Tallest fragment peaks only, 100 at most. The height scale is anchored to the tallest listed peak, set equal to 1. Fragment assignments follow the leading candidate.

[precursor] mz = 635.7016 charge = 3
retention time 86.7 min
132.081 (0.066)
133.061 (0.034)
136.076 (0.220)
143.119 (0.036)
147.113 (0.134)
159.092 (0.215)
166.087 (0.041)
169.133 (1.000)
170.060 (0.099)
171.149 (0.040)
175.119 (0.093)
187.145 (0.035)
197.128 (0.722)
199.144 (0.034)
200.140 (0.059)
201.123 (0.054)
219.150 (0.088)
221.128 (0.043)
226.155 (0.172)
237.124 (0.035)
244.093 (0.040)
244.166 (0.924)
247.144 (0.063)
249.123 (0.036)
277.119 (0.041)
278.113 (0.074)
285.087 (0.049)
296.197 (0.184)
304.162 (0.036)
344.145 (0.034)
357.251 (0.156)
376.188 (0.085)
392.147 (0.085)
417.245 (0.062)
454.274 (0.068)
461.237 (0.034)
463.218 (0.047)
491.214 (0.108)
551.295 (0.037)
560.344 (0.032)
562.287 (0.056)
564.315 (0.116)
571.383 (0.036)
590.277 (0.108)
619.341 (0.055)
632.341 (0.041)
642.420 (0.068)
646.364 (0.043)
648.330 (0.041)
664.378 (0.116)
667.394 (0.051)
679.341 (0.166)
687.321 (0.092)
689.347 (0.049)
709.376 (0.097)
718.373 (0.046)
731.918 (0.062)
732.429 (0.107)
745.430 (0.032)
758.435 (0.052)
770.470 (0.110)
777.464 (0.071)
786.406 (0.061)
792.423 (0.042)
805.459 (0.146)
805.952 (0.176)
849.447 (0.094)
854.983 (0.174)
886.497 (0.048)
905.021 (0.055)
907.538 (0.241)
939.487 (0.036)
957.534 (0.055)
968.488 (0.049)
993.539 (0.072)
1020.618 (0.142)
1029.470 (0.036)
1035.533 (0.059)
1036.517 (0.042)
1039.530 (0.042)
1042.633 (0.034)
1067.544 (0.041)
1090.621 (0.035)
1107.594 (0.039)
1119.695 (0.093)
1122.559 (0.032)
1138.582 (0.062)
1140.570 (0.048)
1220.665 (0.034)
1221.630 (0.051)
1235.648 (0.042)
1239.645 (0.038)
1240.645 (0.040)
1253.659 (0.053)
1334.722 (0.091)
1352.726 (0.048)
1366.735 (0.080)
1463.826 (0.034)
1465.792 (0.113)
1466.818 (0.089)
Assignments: 147.11 -> y1, 169.13 -> a2, 171.15 -> int(VV-CO), 197.13 -> b2, 199.14 -> int(VV), 219.15 -> int(VF-CO), 226.16 -> y2-H2O, 244.17 -> y2, 247.14 -> int(VF), 249.12 -> int(FE-CO), 277.12 -> int(FE), 296.20 -> b3, 344.15 -> int(EDV), 357.25 -> y3, 376.19 -> int(VFE), 392.15 -> int(FED), 454.27 -> y8++, 491.21 -> int(VFED), 560.34 -> y10++, 571.38 -> y5, 632.34 -> b11++, 642.42 -> y6, 667.39 -> y12++, 709.38 -> b13-H2O++, 718.37 -> b13++, 731.92 -> y13++, 770.47 -> y7, 786.41 -> b7, 805.46 -> y14++, 854.98 -> y15++, 907.54 -> y8, 1020.62 -> y9, 1119.70 -> y10, 1334.72 -> b12
First choice: PVVFEDVVLHQATILPK 0.99
Elemental formula: C90H145N21O24
Theoretical neutral mass: 1904.0771 Da
Error: +3.1 ppm
Share of listed intensity explained: 56%
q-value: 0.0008
Precursor neutral mass: 1904.083 Da
Order not shown by the fragments: P1-V2, D6-V7

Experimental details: The biological material was derived from Homo sapiens. Whole cell lysates pulled down with anti-Flag affinity gel; eluates run on SDS-PAGE, Coomassie-stained, all bands excised and in-gel digested; LC-MS/MS on Q Exactive HF; proteins searched against human UniProt at 1% FDR. Enzyme: trypsin. Fragmentation by HCD; spectra measured on Q Exactive HF.